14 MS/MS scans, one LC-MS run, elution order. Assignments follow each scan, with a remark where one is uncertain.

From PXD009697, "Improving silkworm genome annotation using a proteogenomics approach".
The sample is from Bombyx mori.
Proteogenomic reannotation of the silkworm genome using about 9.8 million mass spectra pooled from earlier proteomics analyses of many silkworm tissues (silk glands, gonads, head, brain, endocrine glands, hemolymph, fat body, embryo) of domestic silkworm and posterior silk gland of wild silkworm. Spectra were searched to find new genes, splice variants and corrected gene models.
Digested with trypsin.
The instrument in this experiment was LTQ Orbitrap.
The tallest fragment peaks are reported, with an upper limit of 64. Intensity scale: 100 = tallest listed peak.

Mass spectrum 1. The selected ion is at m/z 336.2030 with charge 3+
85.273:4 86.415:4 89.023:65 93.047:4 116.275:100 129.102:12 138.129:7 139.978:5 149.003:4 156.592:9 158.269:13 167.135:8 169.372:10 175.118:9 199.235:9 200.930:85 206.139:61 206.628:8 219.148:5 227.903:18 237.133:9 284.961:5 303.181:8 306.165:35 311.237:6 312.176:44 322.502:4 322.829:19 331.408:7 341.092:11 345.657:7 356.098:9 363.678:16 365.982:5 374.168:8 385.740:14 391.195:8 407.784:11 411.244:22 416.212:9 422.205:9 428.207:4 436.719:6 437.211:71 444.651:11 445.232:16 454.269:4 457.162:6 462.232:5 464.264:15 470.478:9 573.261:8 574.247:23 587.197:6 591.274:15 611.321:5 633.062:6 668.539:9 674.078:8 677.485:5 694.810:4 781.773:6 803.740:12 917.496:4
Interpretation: no reliable match

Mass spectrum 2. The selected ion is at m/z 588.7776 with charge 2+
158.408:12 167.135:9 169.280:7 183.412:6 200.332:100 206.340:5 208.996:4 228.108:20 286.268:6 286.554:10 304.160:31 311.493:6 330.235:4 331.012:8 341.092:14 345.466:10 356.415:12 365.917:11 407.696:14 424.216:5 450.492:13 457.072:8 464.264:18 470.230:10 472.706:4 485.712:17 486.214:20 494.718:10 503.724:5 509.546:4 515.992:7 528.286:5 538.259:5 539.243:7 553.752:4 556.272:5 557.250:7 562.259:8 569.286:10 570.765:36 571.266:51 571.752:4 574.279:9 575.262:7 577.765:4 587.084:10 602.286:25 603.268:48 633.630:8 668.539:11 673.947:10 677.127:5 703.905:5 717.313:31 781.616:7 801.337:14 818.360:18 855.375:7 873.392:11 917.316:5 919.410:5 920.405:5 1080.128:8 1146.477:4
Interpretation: LGSTTNPSN(deam)ER
Confidence: fairly high, 95%
Also possible: none found
Bonds covered: 6 of 10
Fragment assignments: y(2) = 304.160; y(9)-H2O^2 = 494.718; y(9)^2 = 503.724; b(6)-H2O = 556.272; b(6)-NH3 = 557.250; b(6) = 574.279; y(5) = 603.268; y(6) = 717.313; y(7)-NH3 = 801.337; y(7) = 818.360; b(9)-H2O = 855.375; b(9) = 873.392; y(8) = 919.410

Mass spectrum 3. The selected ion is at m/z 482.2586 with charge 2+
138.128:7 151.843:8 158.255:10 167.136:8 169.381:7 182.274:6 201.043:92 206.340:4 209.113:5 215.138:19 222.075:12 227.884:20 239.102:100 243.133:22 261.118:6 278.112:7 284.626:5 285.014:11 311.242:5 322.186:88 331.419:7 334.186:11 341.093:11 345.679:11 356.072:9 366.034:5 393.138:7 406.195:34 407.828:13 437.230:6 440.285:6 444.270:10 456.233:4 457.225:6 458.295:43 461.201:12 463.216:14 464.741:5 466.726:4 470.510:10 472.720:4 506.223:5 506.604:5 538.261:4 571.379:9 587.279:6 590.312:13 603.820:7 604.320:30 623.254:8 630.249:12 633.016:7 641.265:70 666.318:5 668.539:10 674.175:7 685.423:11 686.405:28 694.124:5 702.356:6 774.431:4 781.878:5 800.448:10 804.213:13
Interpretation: YNN(deam)IPTIK
Confidence: low, 60%
Also possible: something unlisted (low, 40%)
Fragment assignments: b(2) = 278.112; b(3) = 393.138; y(4)-H2O = 440.285; y(4) = 458.295; b(4) = 506.223; y(5) = 571.379; y(6) = 686.405; y(7) = 800.448

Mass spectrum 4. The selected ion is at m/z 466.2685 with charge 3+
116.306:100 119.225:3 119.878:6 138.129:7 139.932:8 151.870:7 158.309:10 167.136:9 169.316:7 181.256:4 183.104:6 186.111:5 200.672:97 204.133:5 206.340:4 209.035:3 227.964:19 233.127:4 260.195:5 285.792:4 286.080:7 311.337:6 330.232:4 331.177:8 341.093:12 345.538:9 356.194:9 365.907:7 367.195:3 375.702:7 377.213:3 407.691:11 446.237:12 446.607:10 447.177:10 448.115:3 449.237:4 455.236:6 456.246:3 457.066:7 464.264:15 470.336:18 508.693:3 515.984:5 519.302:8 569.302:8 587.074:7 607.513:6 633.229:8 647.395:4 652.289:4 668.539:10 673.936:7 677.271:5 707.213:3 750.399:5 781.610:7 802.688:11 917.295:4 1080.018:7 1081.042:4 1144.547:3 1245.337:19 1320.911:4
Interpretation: not identified

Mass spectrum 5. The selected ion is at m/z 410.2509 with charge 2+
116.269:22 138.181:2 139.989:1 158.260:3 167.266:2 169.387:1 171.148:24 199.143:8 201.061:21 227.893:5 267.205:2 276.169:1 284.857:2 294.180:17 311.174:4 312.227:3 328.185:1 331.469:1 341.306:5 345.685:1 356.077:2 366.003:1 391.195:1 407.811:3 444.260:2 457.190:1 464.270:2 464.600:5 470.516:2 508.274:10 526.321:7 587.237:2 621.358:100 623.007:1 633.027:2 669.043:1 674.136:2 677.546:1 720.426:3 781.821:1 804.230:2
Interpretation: VVIVDFK
Confidence: fairly high, 90%
Also possible: none found
Bonds covered: 4 of 6
Fragment assignments: a(2) = 171.148; b(2) = 199.143; y(2)-H2O = 276.169; y(2) = 294.180; b(3) = 312.227; int(IVD) = 328.185; y(3)-H2O = 391.195; y(4) = 508.274; b(5) = 526.321; y(5) = 621.358; y(6) = 720.426

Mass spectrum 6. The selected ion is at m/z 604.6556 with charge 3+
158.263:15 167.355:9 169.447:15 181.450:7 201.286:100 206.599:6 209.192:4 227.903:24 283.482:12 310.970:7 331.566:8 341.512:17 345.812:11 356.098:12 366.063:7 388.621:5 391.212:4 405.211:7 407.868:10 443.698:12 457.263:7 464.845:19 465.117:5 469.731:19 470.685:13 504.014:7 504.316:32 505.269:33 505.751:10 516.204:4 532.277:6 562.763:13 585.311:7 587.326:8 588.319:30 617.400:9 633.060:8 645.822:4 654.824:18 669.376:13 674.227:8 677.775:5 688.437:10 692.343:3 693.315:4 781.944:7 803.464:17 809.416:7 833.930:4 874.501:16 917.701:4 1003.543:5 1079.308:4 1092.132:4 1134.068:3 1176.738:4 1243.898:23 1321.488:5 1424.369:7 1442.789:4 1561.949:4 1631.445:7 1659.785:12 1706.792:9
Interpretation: KVHEQ(deam)SVEAN(deam)AIPLFK
Confidence: medium, 80%
Also possible: something unlisted (very low, 20%)
Fragment assignments: b(7)^2 = 405.211; b(8)^2 = 469.731; y(4) = 504.316; b(10)^2 = 562.763; y(5) = 617.400; b(12)-H2O^2 = 645.822; b(12)^2 = 654.824; y(6) = 688.437; b(6)-NH3 = 693.315; y(7) = 803.464; b(7) = 809.416; y(8) = 874.501; y(9) = 1003.543

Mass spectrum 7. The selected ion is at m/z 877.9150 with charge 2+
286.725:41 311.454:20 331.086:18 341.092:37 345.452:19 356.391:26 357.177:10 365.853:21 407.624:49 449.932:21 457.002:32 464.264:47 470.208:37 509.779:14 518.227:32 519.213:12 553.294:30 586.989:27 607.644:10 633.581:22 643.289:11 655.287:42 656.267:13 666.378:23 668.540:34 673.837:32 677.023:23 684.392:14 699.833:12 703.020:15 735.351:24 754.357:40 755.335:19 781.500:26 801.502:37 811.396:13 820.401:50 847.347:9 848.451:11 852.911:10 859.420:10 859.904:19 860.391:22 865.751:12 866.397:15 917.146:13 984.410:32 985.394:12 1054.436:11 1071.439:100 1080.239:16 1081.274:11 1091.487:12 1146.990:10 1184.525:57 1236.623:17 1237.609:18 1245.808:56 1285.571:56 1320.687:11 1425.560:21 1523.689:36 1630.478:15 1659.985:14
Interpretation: DGLALTLSN(deam)DVHGNDGR
Confidence: fairly high, 90%
Also possible: none found
Bonds covered: 11 of 16
Fragment assignments: b(4) = 357.177; y(5) = 518.227; b(6)-H2O = 553.294; y(12)^2 = 643.289; y(6) = 655.287; b(7)-H2O = 666.378; b(7) = 684.392; y(13)^2 = 699.833; y(14)^2 = 735.351; y(7) = 754.357; y(16)-H2O^2 = 811.396; y(16)^2 = 820.401; y(9) = 984.410; y(10) = 1071.439; y(11) = 1184.525; b(12) = 1237.609; y(12) = 1285.571; b(15) = 1523.689

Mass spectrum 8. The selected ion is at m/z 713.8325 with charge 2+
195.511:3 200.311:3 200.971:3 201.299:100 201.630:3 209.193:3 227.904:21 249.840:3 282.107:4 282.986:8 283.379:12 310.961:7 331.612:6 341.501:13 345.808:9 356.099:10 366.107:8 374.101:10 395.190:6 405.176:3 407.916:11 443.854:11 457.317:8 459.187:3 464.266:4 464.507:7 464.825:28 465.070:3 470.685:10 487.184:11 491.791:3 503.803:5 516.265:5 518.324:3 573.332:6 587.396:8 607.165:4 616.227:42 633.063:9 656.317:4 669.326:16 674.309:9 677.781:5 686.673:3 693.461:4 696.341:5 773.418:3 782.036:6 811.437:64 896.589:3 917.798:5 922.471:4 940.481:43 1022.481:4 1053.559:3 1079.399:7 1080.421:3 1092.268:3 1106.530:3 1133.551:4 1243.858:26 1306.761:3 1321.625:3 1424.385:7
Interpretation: N[+0.9840]PC[+58.0055]IQ[+0.9840]PPLVC[+58.0055]PK
Confidence: low, 60%
Also possible: something unlisted (low, 40%)
Fragment assignments: b(3) = 374.101; y(3) = 405.176; a(4) = 459.187; b(4) = 487.184; b(5) = 616.227; y(11)^2 = 656.317; y(7) = 811.437; y(8) = 940.481; b(9) = 1022.481; y(9) = 1053.559

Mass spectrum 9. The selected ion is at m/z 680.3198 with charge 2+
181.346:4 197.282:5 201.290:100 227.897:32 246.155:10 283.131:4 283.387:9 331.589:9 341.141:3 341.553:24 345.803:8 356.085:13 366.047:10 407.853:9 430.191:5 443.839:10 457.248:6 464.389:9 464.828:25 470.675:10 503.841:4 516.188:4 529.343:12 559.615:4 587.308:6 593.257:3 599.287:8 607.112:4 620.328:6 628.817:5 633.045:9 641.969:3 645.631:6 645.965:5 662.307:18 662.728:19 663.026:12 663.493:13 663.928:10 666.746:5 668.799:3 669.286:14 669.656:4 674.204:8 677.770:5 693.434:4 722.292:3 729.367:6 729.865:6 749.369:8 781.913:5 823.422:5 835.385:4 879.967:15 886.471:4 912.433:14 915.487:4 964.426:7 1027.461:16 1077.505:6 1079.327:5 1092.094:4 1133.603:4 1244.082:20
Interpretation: GSGLN(deam)YQ(deam)LEIYT
Confidence: medium, 65%
Also possible: something unlisted (very low, 35%)
Fragment assignments: y(2) = 283.131; b(5) = 430.191; b(6) = 593.257; y(5)-H2O = 620.328; b(7) = 722.292; y(6)-H2O = 749.369; b(8) = 835.385; y(7)-H2O = 912.433; b(9) = 964.426; y(8)-H2O = 1027.461; b(10) = 1077.505

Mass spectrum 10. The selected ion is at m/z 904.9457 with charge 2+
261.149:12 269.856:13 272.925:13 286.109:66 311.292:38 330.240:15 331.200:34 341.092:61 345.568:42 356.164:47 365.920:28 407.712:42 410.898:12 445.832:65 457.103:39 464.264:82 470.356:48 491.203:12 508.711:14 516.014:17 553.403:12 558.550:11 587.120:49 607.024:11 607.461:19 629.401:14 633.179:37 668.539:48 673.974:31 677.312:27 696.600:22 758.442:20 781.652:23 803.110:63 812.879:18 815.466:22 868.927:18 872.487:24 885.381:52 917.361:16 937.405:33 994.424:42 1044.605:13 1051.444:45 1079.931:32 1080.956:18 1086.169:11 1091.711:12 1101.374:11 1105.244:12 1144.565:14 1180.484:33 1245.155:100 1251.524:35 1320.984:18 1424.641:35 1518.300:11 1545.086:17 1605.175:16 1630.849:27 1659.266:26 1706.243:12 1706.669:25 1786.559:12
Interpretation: IALFIAEGGPEC[+58.0055]FQQK
Confidence: fairly high, 90%
Also possible: none found
Fragment assignments: b(6) = 629.401; b(7) = 758.442; y(14)^2 = 812.879; b(8) = 815.466; b(9) = 872.487; y(7) = 937.405; y(8) = 994.424; y(9) = 1051.444; y(10) = 1180.484; y(11) = 1251.524

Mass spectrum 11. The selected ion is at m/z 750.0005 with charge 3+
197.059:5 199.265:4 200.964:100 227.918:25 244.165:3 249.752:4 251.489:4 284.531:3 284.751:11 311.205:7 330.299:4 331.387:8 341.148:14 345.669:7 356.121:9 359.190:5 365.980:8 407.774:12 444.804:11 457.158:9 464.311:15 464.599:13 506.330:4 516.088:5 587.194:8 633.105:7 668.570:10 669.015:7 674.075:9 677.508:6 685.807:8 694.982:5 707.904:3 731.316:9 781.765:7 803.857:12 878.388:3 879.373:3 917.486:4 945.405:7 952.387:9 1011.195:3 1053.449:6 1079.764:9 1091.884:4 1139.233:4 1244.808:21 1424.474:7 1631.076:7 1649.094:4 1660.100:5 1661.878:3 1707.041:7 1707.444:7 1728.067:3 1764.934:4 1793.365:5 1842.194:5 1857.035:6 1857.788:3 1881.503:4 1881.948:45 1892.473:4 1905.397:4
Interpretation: N(deam)YGSDEATIFSLAFGEDADPK
Confidence: low, 40%
Also possible: something unlisted (low, 60%)
Fragment assignments: y(2) = 244.165; y(3) = 359.190; y(7) = 731.316; y(8) = 878.388; b(9) = 952.387

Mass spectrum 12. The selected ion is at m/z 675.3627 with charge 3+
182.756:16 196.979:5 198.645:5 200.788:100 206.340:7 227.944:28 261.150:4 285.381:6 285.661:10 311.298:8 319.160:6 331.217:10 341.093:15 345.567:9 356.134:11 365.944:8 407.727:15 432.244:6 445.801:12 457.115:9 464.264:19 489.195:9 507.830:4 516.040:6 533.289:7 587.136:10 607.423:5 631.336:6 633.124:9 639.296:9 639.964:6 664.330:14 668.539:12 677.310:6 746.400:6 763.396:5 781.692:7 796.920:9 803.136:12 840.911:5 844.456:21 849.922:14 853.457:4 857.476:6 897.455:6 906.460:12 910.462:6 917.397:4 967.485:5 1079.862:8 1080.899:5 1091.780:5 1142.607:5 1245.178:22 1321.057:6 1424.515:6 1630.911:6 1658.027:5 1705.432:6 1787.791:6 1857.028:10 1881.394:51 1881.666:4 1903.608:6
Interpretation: VLLPDTAFISGFVMTLDGK
Confidence: fairly high, 90%
Also possible: none found
Bonds covered: 10 of 18
Fragment assignments: y(3) = 319.160; y(4) = 432.244; y(5) = 533.289; y(6) = 664.330; y(7) = 763.396; y(16)-H2O^2 = 840.911; y(16)^2 = 849.922; b(8) = 857.476; y(17)-H2O^2 = 897.455; y(17)^2 = 906.460; y(8) = 910.462; y(9) = 967.485

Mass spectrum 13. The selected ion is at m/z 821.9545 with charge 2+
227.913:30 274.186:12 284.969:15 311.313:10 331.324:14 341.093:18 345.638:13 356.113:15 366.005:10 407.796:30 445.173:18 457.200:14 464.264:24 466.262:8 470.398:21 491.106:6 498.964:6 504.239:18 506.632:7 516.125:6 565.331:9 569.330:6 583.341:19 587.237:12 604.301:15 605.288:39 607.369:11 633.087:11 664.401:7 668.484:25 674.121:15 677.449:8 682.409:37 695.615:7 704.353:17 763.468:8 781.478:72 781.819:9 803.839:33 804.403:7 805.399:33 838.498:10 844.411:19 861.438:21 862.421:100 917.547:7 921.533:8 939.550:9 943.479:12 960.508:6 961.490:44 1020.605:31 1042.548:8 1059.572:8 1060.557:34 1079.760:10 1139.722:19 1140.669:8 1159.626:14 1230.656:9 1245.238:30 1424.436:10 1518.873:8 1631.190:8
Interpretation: EGLIAVVVGTVTN(deam)DVR
Confidence: fairly high, 95%
Also possible: none found
Bonds covered: 10 of 15
Fragment assignments: y(2) = 274.186; b(5)-H2O = 466.262; y(4) = 504.239; b(6)-H2O = 565.331; b(6) = 583.341; y(5) = 605.288; b(7)-H2O = 664.401; b(7) = 682.409; y(6) = 704.353; b(8)-H2O = 763.468; b(8) = 781.478; y(7) = 805.399; b(9) = 838.498; y(8)-H2O = 844.411; y(8) = 862.421; b(10)-H2O = 921.533; b(10) = 939.550; y(9)-H2O = 943.479; y(9) = 961.490; b(11)-H2O = 1020.605; y(10)-H2O = 1042.548; y(10) = 1060.557; y(11) = 1159.626; y(12) = 1230.656

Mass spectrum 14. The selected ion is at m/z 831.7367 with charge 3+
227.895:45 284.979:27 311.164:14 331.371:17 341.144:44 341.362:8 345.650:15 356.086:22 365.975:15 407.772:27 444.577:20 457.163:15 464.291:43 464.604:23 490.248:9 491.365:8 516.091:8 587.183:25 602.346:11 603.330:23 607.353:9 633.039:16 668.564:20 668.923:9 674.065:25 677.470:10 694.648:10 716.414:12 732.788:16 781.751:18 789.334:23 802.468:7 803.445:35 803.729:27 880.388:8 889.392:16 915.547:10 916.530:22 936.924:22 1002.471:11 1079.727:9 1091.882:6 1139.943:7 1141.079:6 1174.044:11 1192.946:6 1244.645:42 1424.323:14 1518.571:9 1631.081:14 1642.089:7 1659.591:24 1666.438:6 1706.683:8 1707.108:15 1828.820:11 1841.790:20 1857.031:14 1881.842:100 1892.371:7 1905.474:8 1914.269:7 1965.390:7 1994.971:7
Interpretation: TGYESFDKYEDQ(deam)IISIIN(deam)DLK
Confidence: medium, 75%
Also possible: something unlisted (very low, 25%)
Fragment assignments: y(4) = 490.248; y(5) = 603.330; y(6) = 716.414; b(12)^2 = 732.788; b(13)^2 = 789.334; y(7) = 803.445; b(15)-H2O^2 = 880.388; b(15)^2 = 889.392; y(8) = 916.530; b(16)-H2O^2 = 936.924; b(17)^2 = 1002.471; b(20)^2 = 1174.044